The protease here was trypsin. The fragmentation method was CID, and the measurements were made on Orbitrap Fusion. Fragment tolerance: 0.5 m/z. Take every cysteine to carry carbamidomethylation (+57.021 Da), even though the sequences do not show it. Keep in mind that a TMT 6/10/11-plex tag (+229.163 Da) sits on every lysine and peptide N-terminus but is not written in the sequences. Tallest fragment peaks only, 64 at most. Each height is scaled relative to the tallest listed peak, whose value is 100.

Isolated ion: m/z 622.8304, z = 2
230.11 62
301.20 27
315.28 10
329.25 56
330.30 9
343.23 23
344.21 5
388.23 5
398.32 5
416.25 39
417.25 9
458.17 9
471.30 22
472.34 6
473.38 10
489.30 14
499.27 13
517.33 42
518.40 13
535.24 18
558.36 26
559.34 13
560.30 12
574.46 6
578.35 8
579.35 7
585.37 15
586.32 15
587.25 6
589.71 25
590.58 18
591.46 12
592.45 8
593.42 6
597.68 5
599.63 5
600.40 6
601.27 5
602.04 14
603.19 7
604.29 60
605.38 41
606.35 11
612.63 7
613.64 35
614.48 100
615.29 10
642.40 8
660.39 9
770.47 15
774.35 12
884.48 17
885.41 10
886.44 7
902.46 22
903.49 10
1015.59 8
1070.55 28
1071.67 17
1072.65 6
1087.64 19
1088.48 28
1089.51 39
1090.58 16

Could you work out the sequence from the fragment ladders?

A neutral mass of 1243.646 Da follows from the precursor at m/z 622.8304 with charge 2+.

Reading from the C-terminal end, the y series starts at water plus a proton (19.018):
y(n) 660.39: +641.37 = a gap that this step does not resolve
y(n) 774.35: +113.96 = N
y(n) 902.46: +128.11 = Q
Last y ion to whole peptide (MH+): 342.19 = L/I with the terminal +229.16

b series from the N-terminal end, starting value H+ (1.007):
b1 343.23: +342.22 = L/I with the terminal +229.16
b2 471.30: +128.07 = Q
b3 585.37: +114.07 = N
b4 642.40: +57.03 = G
b5 770.47: +128.07 = Q
b6 884.48: +114.01 = N
b(n) 1070.55: +186.07 = a gap consistent with W, or A + D, or E + G, or S + V
From the last b ion to the whole peptide (MH+ - H2O): 156.09 = R

Result: LQNGQN[gap 186.07]R, incomplete where a mass is shown. I and L are not distinguished.

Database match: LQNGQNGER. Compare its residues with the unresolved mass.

- GE: calculated 186.064, observed 186.07
The whole peptide comes to 1243.647 Da, against 1243.646 measured.

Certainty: very high, 99%
Fragment annotation: precursor-H2O++ 613.64, b8 1070.55, b1 343.23, y8 902.46, b2 471.30, b8 iso1 1071.67, b6 884.48, b5 770.47, b3 585.37, y7 774.35, y8 iso1 903.49, a1 315.28, y6 660.39, y4-NH3 458.17, b4 642.40, b2 iso1 472.34